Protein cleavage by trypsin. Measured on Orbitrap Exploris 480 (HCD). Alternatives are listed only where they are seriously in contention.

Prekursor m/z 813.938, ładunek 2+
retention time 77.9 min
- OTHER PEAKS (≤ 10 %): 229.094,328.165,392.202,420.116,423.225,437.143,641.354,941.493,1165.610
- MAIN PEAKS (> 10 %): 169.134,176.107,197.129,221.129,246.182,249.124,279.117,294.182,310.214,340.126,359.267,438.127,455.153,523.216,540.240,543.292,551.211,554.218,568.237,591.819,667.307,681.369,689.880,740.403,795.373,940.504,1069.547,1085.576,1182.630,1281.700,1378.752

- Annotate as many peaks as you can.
  294.182 y2; 940.504 y7; 1069.547 y8; 1182.630 y9; 591.819 y9(2+); 1281.700 y10; 641.354 y10(2+); 1378.752 y11; 689.880 y11(2+); 740.403 y12(2+); 249.124 b2; 1165.610 y9-NH3; 681.369 y11-NH3(2+); 328.165 b3-H2O; 221.129 a2; 169.134 int. PV-CO; 197.129 int. PV; 229.094 int. NN; 310.214 int. PVL

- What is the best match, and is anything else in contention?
  FTPVLENNRVYFK (99%)

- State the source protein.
  Low molecular mass lipoprotein PBMHP-6 (P09334), residues 148 to 160; it is shared, with other genes numbering 2.

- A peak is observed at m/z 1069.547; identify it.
  The ion at m/z 1069.547 is y8, corresponding to the last 8 residues (ENNRVYFK), charge 1+.

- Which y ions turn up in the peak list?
  y2, y7, y8, y9, y10, y11 and y12.